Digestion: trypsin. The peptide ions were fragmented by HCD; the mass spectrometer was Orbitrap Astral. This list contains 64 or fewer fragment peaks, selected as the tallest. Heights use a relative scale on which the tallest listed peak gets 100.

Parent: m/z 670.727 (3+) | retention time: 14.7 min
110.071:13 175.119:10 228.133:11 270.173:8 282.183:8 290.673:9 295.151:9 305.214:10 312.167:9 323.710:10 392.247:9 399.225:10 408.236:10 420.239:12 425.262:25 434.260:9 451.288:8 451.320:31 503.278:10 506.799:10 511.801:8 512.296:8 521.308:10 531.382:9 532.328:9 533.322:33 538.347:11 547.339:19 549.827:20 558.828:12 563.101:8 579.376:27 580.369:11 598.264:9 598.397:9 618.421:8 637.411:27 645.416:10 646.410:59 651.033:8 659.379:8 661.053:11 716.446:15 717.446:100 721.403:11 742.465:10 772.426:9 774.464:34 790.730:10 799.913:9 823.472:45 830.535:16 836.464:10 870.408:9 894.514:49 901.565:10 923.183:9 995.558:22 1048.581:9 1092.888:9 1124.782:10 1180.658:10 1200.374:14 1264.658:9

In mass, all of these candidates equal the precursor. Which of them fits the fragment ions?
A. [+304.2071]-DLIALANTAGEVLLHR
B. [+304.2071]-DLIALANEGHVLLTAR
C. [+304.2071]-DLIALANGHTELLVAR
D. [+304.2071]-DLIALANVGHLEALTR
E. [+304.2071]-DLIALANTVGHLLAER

(A)

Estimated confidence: firm
Peak annotations:
175.119 → y1
425.262 → y3
538.347 → y4
637.411 → y5
823.472 → y7
894.514 → y8
995.558 → y9
1180.658 → y11
420.239 → b1
533.322 → b2
646.410 → b3
717.446 → b4
830.535 → b5
901.565 → b6
295.151 → y2-NH3
408.236 → y3-NH3
392.247 → a1
618.421 → a3
399.225 → int(GEVL)
110.071 → immonium H
305.214 → tag ion